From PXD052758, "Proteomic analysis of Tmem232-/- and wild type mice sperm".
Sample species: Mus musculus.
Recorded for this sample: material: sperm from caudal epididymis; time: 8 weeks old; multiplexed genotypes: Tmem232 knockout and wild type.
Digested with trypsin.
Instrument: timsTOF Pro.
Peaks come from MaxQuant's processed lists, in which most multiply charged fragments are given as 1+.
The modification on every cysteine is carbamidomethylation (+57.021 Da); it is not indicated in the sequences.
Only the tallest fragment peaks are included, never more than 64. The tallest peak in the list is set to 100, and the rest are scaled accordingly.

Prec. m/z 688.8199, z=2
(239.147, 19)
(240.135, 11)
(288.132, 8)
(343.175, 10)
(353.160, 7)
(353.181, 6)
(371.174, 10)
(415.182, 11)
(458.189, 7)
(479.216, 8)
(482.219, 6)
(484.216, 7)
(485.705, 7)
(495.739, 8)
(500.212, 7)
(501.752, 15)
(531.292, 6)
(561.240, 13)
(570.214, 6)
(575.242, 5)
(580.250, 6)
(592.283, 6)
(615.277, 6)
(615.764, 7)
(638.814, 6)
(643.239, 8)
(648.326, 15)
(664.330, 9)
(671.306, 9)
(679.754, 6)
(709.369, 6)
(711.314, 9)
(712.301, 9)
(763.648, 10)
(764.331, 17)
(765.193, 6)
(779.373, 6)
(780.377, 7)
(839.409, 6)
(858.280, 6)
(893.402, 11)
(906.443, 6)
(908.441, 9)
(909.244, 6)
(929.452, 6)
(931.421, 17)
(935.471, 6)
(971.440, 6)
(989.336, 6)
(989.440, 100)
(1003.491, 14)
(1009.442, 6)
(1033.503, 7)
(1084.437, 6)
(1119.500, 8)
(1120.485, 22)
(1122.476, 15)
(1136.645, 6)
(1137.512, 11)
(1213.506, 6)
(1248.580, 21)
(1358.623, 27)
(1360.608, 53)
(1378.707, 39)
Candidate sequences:
1. QKMPEDGLSEDK: strong, 90%
PTMs: none | Molecular formula: C56H93N15O23S | Source protein: Caldesmon 1 (Cald1, E9QA15) | Protein's organism: Mus musculus | Neutral mass: 1375.625 Da
Annotated peaks:
(239.147, 19) b2-H2O
(240.135, 11) b2-NH3
(288.132, 8) none
(343.175, 10) none
(353.160, 7) none
(353.181, 6) none
(371.174, 10) b3-NH3
(415.182, 11) int. EDGL
(458.189, 7) none
(479.216, 8) none
(482.219, 6) none
(484.216, 7) none
(485.705, 7) none
(495.739, 8) none
(500.212, 7) none
(501.752, 15) none
(531.292, 6) none
(561.240, 13) none
(570.214, 6) none
(575.242, 5) none
(580.250, 6) none
(592.283, 6) none
(615.277, 6) none
(615.764, 7) b11 2+
(638.814, 6) none
(643.239, 8) none
(648.326, 15) y6
(664.330, 9) none
(671.306, 9) none
(679.754, 6) none
(709.369, 6) none
(711.314, 9) b6-H2O
(712.301, 9) b6-NH3
(763.648, 10) none
(764.331, 17) none
(765.193, 6) none
(779.373, 6) none
(780.377, 7) none
(839.409, 6) none
(858.280, 6) none
(893.402, 11) none
(906.443, 6) none
(908.441, 9) none
(909.244, 6) none
(929.452, 6) none
(931.421, 17) none
(935.471, 6) none
(971.440, 6) y9-H2O
(989.336, 6) none
(989.440, 100) y9
(1003.491, 14) none
(1009.442, 6) none
(1033.503, 7) none
(1084.437, 6) none
(1119.500, 8) none
(1120.485, 22) y10
(1122.476, 15) none
(1136.645, 6) none
(1137.512, 11) none
(1213.506, 6) b11-NH3
(1248.580, 21) y11
(1358.623, 27) none
(1360.608, 53) none
(1378.707, 39) none